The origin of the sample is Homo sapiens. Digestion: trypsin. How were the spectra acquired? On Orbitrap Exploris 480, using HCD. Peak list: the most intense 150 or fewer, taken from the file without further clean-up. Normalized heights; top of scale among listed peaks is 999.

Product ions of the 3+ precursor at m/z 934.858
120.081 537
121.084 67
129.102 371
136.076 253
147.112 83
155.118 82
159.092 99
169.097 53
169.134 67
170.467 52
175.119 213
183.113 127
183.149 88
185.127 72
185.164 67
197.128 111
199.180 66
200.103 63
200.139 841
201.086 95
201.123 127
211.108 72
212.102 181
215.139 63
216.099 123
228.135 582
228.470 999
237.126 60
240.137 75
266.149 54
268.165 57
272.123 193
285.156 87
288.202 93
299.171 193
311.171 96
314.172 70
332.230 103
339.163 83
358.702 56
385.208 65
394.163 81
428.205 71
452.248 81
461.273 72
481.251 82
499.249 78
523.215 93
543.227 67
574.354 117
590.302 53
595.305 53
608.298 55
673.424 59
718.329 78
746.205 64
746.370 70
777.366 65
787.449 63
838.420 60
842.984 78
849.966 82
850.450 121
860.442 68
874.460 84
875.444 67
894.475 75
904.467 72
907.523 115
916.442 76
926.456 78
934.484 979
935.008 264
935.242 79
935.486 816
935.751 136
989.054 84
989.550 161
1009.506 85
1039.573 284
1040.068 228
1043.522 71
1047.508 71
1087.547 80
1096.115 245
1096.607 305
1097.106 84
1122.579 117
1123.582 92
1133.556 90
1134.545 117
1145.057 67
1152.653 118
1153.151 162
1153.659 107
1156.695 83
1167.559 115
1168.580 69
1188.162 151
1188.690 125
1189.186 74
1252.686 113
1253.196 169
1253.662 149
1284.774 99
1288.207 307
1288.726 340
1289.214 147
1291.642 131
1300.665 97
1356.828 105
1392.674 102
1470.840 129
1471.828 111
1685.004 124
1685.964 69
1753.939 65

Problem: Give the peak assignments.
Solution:
129.10,y1-H2O
136.08,imm Y
147.11,y1
200.14,a2
211.11,b2-NH3
228.14,b2
272.12,int. AEA
299.17,b3
314.17,int. LAE
332.23,y3
385.21,int. LAEA
394.16,int. TYE
461.27,y4
499.25,b5
574.35,y5
595.31,b6-NH3
673.42,y6
842.98,y15++
907.52,y16++
989.05,y17++
989.55,y17++ M+1
1039.57,y18++
1040.07,y18++ M+1
1096.12,y19++
1096.61,y19++ M+1
1097.11,y19++ M+2
1152.65,y20++
1153.15,y20++ M+1
1153.66,y20++ M+2
1156.70,y10
1188.16,y21++
1252.69,y22++
1253.20,y22++ M+1
1284.77,y11
1288.21,y23++
1470.84,y13
1685.00,y15

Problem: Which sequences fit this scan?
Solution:
- NLAEALLTYETLDAKEIQIVLEGKK (99%)

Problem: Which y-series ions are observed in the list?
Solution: y1, y3, y4, y5, y6, y10, y11, y13, y15, y16, y17, y18, y19, y20, y21, y22 and y23.